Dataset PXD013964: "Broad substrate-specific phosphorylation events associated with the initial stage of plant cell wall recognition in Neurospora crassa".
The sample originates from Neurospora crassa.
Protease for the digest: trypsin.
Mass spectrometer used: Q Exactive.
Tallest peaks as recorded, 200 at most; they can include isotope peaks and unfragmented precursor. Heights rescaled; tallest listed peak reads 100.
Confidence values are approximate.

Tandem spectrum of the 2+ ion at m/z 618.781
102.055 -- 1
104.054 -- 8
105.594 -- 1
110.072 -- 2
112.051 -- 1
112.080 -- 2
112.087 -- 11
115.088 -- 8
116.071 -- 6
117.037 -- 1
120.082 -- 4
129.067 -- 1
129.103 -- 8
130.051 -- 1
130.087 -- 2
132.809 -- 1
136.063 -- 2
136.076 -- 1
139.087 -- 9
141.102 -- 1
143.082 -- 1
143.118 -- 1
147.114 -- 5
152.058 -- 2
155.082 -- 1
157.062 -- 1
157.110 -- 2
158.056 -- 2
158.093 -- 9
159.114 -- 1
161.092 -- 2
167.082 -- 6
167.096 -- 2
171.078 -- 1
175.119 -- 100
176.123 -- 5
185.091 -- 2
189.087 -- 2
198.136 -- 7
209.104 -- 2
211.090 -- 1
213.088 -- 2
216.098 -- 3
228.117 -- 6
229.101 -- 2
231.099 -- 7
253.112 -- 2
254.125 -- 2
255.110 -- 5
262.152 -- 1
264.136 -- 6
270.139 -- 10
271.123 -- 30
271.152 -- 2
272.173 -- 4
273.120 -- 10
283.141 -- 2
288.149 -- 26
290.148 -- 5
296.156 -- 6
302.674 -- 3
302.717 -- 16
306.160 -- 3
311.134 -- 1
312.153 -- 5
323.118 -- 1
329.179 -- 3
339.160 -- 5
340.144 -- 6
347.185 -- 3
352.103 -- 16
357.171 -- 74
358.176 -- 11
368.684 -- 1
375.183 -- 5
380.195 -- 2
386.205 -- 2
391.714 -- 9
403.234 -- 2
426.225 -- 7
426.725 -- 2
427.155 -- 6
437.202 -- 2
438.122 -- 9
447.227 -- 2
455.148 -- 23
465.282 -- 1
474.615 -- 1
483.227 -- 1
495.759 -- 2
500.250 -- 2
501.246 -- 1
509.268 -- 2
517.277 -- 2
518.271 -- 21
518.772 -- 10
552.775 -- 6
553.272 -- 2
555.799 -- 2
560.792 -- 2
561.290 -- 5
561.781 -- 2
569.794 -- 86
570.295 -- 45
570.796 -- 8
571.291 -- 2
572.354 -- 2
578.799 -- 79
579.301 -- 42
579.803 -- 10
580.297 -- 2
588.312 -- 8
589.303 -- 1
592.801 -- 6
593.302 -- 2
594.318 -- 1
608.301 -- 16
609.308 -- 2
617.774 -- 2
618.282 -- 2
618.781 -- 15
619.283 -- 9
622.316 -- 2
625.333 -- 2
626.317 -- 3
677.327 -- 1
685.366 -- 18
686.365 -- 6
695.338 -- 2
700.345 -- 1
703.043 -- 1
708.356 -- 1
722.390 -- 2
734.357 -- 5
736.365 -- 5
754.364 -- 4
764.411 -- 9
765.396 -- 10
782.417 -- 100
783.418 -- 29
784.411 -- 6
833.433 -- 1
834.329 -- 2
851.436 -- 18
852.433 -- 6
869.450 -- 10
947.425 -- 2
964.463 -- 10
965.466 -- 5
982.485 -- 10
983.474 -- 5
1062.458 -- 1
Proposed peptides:
1) MRS[+79.9663]PPANIDR [99%]
Modifications: phosphorylation on S3
Formula: C47H82N17O18PS
Theoretical neutral mass: 1235.5482 Da
Intensity explained: 61%
Species: Neurospora crassa
Order taken from the database: M1-R2
Ion assignments: y1 175.12, y2 290.15, y3 403.23, y4 517.28, y5 588.31, y6 685.37, y7 782.42, y7 2+ 391.71, b2 288.15, b3 455.15, b7 834.33, b8 947.43, b9 1062.46, y1-H2O 157.11, y1-NH3 158.09, y2-NH3 273.12, y3-NH3 386.21, y4-NH3 500.25, y7-H2O 764.41, y7-NH3 765.40, y8-H3PO4 851.44, y8-H3PO4 2+ 426.23, b2-H2O 270.14, b2-NH3 271.12, b3-H3PO4 357.17, b3-NH3 438.12, b6-H3PO4 622.32, b7-H3PO4 736.37, b7-H3PO4 2+ 368.68, b9-H3PO4 964.46, a3 427.16, prec-H3PO4 2+ 569.79, prec 2+ 618.78, int PAN 283.14, int PPAN 380.20, imm. M 104.05, imm. R-NH3 112.09, y1 iso1 176.12, b3-H3PO4 iso1 358.18, y8-H3PO4 2+ iso1 426.73, prec-H3PO4 2+ iso1 570.30, prec-H3PO4 2+ iso2 570.80, prec 2+ iso1 619.28, y6 iso1 686.37, y7 iso1 783.42, y8-H3PO4 iso1 852.43, b9-H3PO4 iso1 965.47